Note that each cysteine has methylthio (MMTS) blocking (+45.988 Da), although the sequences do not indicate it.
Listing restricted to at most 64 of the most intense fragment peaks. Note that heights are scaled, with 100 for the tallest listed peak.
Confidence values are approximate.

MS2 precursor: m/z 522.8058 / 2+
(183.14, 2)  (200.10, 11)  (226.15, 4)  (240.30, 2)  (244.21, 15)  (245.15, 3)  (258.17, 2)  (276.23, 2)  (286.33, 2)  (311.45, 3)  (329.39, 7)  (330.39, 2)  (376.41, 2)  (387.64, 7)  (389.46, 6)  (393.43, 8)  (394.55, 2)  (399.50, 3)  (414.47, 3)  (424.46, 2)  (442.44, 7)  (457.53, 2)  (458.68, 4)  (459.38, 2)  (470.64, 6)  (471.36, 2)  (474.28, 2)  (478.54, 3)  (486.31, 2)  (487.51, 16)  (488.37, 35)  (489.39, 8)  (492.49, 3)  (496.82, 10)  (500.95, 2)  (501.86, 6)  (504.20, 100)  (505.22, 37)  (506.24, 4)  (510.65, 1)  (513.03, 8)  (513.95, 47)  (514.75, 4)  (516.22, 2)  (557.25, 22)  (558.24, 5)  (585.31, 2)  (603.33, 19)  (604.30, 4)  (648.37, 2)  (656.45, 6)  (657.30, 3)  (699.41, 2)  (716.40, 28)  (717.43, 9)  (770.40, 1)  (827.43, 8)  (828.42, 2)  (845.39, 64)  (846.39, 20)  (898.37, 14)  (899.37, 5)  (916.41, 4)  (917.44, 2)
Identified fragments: {"y5": 488.37, "y6 +D": 603.33, "y7 +I": 716.40, "y8 +E": 845.39, "y9++ +K": 487.51, "b2 +AK": 200.10, "b4 +EI": 442.44, "b5 +D": 557.25, "b6 +V": 656.45, "b9 +GGK": 898.37, "y2-NH3": 258.17, "y5-NH3": 471.36, "y8-H2O": 827.43, "parent-H2O++": 513.95, "y5 13C": 489.39, "b5 13C": 558.24, "y6 13C": 604.30, "y7 13C": 717.43, "y8 13C": 846.39, "b9 13C": 899.37}
Proposed sequence: AKEIDVGGKK - 0.99
Modifications: none
Chemical formula: C45H81N13O15
Theoretical neutral mass: 1043.5975 Da
Matched intensity: 53%
Bond coverage: 7 of 9
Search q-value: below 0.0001
Precursor neutral mass: 1043.597 Da

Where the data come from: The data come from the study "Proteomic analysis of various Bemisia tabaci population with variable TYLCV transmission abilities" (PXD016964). Species: Bemisia tabaci. Protease used: trypsin. Acquired on LTQ Orbitrap Velos. Expect fragment mass errors of up to 0.5 m/z.